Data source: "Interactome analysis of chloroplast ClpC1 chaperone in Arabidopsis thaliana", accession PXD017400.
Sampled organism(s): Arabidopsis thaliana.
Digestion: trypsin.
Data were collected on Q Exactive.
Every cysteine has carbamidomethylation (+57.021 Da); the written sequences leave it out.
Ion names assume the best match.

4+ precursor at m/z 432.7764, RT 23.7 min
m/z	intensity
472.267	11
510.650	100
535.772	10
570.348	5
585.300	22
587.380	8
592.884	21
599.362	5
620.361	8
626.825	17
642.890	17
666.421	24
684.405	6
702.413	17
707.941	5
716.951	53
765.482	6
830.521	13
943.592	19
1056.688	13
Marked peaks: 587.380 [y5], 702.413 [y6], 830.521 [y7], 943.592 [y8], 1056.688 [y9], 592.884 [y10(2+)], 666.421 [y11(2+)], 716.951 [y12(2+)], 765.482 [y13(2+)], 510.650 [y13(3+)], 684.405 [y6-H2O], 707.941 [y12-H2O(2+)]
Matches: {"VVPTFKILKDNKVVK": "99%"}
Formula: C82H142N20O20
Monoisotopic mass: 1727.0709 Da
Matched intensity: 75%
Cleavages seen: 9 of 14
Precursor neutral mass: 1727.076 Da
Stretches of unproven order: N11-K15